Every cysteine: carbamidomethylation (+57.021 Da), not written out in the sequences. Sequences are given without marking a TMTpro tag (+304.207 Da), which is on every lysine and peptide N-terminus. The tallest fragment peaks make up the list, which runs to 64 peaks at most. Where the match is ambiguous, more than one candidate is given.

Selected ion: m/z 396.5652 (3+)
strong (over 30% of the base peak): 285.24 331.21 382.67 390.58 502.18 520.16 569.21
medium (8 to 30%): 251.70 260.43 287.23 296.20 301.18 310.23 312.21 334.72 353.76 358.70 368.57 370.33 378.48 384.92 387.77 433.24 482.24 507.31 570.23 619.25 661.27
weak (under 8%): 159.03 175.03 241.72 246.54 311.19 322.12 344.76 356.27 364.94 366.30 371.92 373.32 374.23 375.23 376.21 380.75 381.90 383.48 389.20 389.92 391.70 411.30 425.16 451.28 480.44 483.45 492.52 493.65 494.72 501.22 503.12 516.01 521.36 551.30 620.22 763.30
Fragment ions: y1 (175.03) | y2 (312.21) | y3 (425.16) | y4 (482.24) | y4 2+ (241.72) | y5 (569.21) | y5 2+ (285.24) | y6 2+ (334.72) | y7 2+ (378.48) | b1 (433.24) | b2 (520.16) | b3 (619.25) | b3 2+ (310.23) | b4 2+ (353.76) | b5 (763.30) | b5 2+ (382.67) | b7 2+ (507.31) | b2-H2O (502.18) | parent-H2O 3+ (390.58) | b2-H2O isotope (503.12) | b2 isotope (521.36) | y5 isotope (570.23) | b3 isotope (620.22)
Suggested sequence: QSVSGLHR (confidence 0.99)
Modifications: only the fixed ones; Formula: C44[13C]7H87N15[15N]2O15; Bond coverage: 7 of 7; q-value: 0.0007; Organism: Homo sapiens; Neutral mass: 1186.674 Da

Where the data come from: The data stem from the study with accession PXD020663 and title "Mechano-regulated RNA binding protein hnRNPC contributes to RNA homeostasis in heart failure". The sample was obtained from Homo sapiens. Proteolysis: trypsin. Acquisition: CID on Orbitrap Fusion Lumos. MS2 resolution: low (0.5 m/z tolerance).